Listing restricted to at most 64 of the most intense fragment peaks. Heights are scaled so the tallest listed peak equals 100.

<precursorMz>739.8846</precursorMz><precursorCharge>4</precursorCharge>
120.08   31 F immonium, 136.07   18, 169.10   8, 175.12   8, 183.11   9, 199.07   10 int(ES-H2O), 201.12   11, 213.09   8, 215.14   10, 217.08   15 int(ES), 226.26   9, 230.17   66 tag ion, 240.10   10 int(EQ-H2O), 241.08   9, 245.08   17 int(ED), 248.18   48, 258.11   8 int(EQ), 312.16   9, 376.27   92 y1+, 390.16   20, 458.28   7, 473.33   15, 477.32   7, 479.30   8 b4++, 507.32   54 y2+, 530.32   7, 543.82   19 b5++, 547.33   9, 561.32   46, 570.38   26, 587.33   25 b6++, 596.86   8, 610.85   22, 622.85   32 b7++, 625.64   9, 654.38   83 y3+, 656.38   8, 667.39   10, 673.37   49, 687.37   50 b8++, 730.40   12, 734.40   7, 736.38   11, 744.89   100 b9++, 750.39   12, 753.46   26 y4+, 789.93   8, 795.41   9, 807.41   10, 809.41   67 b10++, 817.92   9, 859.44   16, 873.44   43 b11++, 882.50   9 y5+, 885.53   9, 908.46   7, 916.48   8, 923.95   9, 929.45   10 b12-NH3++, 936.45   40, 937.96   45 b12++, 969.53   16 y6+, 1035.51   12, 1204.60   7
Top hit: [+229.1629]-K[+229.1629]QQNESAEDEQELSEVFMK[+229.1629]
Confidence: 99%
Modifications: a TMT 6/10/11-plex tag on the N-terminus, a TMT 6/10/11-plex tag on K1 and a TMT 6/10/11-plex tag on K19; Precursor error: -0.4 ppm; Explained intensity: 59%; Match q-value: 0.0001; Protein: DNA-directed RNA polymerase II subunit RPB4 (POLR2D, O15514); Residues: 45-63; Species: Homo sapiens

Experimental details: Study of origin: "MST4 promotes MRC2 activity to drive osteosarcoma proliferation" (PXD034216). Taxon: Homo sapiens. Sample conditions: strain: SaOS-2; material: osteosarcoma cells; tmt mix: MST4 overexpression and empty vector control, three replicates each. Proteins were subjected to digestion with trypsin. Precursors were fragmented using HCD; instrument: Orbitrap Fusion.